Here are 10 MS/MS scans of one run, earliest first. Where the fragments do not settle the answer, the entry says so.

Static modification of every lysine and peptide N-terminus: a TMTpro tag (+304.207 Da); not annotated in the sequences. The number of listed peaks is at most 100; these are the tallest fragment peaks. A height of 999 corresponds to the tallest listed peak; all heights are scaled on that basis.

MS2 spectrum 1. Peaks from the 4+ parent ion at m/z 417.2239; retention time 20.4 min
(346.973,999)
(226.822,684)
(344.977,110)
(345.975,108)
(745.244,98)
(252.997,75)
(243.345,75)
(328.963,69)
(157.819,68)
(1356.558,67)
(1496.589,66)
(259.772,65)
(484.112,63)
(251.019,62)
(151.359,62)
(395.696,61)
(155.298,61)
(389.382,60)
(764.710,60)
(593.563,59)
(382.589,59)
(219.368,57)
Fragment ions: -
Call: unidentified

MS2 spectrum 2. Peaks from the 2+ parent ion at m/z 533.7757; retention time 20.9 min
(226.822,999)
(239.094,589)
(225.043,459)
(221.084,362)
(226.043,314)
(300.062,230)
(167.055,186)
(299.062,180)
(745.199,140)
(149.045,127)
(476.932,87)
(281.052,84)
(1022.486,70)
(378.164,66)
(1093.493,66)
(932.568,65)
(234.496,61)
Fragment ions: -
Call: none found

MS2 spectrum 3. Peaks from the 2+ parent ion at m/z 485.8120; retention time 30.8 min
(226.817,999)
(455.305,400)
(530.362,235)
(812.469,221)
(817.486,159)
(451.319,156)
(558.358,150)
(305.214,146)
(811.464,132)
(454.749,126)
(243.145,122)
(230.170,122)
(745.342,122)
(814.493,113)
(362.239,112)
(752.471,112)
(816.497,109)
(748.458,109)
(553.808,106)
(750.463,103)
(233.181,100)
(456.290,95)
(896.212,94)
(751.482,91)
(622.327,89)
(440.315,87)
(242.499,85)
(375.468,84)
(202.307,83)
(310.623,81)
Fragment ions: -
Call: unknown

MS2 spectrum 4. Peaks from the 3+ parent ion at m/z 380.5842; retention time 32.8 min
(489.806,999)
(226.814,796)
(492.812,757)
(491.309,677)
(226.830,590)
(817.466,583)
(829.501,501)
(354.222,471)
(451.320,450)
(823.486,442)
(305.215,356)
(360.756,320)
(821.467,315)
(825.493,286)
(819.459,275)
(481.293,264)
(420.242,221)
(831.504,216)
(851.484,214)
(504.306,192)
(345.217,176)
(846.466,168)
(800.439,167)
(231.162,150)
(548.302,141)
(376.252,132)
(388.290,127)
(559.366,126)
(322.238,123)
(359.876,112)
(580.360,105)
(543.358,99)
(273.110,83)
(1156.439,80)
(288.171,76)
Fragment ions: -
Call: no reliable match

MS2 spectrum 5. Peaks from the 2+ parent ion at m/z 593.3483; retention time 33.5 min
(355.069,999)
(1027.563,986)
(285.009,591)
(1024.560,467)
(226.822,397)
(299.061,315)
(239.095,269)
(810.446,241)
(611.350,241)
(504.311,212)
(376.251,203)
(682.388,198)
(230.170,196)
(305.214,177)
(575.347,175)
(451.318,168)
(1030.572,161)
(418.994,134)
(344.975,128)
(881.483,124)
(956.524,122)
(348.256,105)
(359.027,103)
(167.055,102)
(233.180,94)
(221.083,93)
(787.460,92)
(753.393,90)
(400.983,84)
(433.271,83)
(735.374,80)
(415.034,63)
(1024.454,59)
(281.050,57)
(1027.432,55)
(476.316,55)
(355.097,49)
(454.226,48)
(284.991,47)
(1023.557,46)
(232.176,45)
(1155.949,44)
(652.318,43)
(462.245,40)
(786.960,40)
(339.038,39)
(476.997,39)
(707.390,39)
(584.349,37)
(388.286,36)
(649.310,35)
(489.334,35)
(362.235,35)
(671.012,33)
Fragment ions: -
Call: no reliable match

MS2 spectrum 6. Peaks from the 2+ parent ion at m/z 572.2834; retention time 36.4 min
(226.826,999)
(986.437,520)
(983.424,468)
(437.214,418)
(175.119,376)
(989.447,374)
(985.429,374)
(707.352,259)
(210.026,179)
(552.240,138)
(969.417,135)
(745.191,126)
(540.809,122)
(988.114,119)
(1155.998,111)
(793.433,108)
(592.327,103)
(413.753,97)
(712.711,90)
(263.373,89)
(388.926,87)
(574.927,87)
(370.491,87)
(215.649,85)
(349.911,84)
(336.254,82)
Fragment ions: -
Call: not identified

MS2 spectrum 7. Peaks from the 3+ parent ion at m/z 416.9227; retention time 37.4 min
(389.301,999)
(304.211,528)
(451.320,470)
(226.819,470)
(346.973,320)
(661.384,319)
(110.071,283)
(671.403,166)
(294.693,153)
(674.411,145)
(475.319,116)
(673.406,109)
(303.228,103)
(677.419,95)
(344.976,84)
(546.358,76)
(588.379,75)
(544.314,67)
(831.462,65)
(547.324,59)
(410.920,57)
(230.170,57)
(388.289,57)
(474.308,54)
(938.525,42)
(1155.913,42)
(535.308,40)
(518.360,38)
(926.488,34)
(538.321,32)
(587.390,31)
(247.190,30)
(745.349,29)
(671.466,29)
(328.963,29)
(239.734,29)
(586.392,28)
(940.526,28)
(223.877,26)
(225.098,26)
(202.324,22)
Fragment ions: -
Call: not identified

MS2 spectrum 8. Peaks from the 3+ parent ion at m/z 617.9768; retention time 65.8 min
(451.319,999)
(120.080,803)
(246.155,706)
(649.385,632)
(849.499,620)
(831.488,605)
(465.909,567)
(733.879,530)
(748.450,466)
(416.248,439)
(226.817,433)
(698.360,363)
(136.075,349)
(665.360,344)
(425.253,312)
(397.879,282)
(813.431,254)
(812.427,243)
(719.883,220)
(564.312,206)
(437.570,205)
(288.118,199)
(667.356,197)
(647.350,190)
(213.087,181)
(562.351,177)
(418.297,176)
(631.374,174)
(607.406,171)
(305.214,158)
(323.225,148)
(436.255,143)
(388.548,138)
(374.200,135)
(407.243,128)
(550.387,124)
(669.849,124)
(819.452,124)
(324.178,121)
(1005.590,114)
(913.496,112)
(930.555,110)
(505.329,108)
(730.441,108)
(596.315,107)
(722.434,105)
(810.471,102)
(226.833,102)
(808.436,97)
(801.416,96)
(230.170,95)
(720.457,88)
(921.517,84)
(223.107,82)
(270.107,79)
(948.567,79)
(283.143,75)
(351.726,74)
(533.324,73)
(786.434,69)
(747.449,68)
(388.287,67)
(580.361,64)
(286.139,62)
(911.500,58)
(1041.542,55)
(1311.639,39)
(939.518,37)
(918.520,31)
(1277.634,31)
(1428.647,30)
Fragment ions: -
Call: unidentified

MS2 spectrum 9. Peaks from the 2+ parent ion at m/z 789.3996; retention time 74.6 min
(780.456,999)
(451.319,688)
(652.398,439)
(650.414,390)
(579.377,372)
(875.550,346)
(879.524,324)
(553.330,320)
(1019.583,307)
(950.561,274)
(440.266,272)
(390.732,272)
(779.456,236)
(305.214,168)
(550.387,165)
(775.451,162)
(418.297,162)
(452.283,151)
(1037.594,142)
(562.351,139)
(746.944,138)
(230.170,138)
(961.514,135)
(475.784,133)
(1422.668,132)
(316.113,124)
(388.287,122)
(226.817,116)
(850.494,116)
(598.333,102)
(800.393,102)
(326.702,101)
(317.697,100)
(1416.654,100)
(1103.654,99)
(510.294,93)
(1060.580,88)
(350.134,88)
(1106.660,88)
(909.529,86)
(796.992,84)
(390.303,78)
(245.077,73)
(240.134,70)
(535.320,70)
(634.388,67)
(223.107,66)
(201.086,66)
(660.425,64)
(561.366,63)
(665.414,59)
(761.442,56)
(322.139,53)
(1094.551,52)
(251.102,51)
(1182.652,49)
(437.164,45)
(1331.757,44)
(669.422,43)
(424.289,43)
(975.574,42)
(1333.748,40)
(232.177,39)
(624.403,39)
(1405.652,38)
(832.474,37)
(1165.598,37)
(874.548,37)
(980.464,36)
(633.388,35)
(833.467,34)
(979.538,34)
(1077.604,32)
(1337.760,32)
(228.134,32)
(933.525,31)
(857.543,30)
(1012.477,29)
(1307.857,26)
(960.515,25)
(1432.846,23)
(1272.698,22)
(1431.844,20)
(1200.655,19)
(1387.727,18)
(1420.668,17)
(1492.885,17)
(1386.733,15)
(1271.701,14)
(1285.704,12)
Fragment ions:
305.214  intact tag
424.289  a1
452.283  b1
598.333  y4
800.393  y6
980.464  b6
1012.477  y8
Call: FNPDSDYFLR
Confidence: 0.25
Also possible: -
Apparently also in the isolation window: FTVQVASYADEAEAQK, 3+, precursor 789.09. Ions: y1 451.319, b2 553.330, y2 579.377, y3 650.414, b3 652.398, y4 779.456, b4 780.456, y5 850.494, b5 879.524, b6 950.561, y6 979.538, b7 1037.594, y8 1165.598, b8 1200.655, b9 1271.701

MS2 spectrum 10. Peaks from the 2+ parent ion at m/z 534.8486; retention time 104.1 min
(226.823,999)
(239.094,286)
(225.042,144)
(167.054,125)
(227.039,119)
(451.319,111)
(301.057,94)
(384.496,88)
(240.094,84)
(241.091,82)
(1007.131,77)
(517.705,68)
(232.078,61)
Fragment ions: -
Call: no reliable match

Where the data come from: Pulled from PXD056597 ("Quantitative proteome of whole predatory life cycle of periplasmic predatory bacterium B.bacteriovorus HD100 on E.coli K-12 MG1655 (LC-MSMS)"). The specimen is from Bdellovibrio bacteriovorus HD100. Enzymatic digestion was performed using trypsin. The data come from Orbitrap Fusion Lumos.